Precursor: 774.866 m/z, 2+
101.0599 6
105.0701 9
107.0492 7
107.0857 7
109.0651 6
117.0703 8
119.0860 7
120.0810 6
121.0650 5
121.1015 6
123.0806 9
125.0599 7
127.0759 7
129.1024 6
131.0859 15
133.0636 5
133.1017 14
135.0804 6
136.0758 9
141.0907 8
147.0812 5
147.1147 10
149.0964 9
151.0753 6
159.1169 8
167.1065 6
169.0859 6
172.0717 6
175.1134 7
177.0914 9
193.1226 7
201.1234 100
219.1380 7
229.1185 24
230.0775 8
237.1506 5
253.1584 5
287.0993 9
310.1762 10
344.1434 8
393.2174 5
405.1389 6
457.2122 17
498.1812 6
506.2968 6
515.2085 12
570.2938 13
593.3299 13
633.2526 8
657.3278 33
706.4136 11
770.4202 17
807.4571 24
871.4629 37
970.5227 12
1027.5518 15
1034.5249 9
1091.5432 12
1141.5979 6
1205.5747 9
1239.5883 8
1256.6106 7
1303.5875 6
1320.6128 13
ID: DIDNGYTLSLM[+15.9949]YK
ID confidence: very strong
Intensity explained: 65%
Cleavages seen: 11 of 12
Protein match: Mitochondrial import inner membrane translocase subunit TIM50 (TIM50, Q02776)
Location: 146-158
Protein's organism: Saccharomyces cerevisiae
Assignments:
- 147.1147: y1
- 310.1762: y2
- 457.2122: y3
- 570.2938: y4
- 657.3278: y5
- 770.4202: y6
- 871.4629: y7
- 1034.5249: y8
- 1091.5432: y9
- 1205.5747: y10
- 1320.6128: y11
- 229.1185: b2
- 344.1434: b3
- 515.2085: b5
- 129.1024: y1-H2O
- 506.2968: y4-CH4SO
- 593.3299: y5-CH4SO
- 706.4136: y6-CH4SO
- 807.4571: y7-CH4SO
- 970.5227: y8-CH4SO
- 1027.5518: y9-CH4SO
- 1256.6106: y11-CH4SO
- 1303.5875: y11-NH3
- 498.1812: b5-NH3
- 201.1234: a2
- 172.0717: int. NG
- 230.0775: int. DN
- 287.0993: int. DNG
- 136.0758: imm Y

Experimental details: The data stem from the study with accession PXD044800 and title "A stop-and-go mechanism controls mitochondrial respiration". organism=Saccharomyces cerevisiae. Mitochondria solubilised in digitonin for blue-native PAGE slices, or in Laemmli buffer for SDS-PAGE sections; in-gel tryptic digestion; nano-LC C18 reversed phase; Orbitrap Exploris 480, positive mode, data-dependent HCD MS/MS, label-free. Experimental condition: material: mitochondria. Protein cleavage by trypsin. The instrument used was Orbitrap Exploris 480.